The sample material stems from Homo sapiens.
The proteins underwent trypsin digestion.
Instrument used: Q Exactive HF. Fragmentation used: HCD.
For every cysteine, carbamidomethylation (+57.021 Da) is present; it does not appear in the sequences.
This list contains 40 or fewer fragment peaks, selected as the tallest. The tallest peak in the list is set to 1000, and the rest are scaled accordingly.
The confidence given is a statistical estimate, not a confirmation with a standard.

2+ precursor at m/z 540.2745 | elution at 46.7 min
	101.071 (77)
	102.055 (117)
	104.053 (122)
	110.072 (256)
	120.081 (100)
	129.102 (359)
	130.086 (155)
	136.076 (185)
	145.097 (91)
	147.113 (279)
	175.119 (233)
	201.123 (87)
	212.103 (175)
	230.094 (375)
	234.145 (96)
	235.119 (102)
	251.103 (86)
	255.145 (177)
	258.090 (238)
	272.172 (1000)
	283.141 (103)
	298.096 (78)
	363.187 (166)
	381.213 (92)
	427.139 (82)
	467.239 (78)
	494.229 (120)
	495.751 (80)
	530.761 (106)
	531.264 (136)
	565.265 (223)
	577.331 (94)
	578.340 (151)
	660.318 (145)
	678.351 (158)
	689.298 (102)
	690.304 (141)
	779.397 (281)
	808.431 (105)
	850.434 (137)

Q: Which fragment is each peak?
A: 147.113 = y1 +K; 363.187 = y3 +SE; 494.229 = y4 +M; 565.265 = y5 +A; 678.351 = y6 +L; 779.397 = y7 +T; 850.434 = y8 +A; 129.102 = y1-H2O; 130.086 = y1-NH3; 467.239 = y9-H2O 2+; 495.751 = y10-H2O 2+; 212.103 = b3-H2O; 101.071 = a2; 531.264 = p-H2O 2+; 102.055 = immonium E; 104.053 = immonium M

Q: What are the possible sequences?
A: AGTATLAMSEK (very strong)